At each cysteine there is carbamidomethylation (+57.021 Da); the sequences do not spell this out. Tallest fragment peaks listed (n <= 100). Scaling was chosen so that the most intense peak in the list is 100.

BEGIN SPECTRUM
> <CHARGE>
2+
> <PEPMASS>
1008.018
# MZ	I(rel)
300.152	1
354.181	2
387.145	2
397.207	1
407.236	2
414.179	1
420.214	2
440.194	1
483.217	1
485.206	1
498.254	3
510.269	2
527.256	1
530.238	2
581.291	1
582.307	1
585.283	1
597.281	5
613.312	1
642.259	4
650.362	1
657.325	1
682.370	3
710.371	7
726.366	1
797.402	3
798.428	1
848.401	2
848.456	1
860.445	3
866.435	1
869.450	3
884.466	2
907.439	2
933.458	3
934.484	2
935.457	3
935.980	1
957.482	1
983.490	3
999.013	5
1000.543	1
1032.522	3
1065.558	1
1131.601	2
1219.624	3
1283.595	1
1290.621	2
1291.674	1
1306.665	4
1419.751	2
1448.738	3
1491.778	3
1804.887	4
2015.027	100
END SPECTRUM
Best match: PLGEEALSSVVAHSAFAAMK
Match confidence: very high
Modifications: none
Monoisotopic mass: 2014.0194 Da
Share of listed intensity explained: 69%
Cleavages seen: 10 of 19
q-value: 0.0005
Neutral mass: 2014.021 Da
What each peak is: internal LGE (300.15); b4 (397.21); internal VVAH (407.24); b6 (597.28); b7 (710.37); b8 (797.40); b18-H2O^2+ (860.45); b9-H2O (866.44); b18^2+ (869.45); y9 (933.46); b10 (983.49); prec-H2O^2+ (999.01); y10 (1032.52); y11 (1131.60); b15 (1448.74); y18 (1804.89); prec (2015.03)

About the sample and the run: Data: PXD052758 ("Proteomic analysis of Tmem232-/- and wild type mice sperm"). The sample was obtained from Mus musculus. The sample: material: sperm from caudal epididymis; time: 8 weeks old; multiplexed genotypes: Tmem232 knockout and wild type. Proteolysis: trypsin. Spectrometer: timsTOF Pro. These are deconvoluted peaks, so an ion of higher charge, the precursor included, can appear at its 1+ m/z.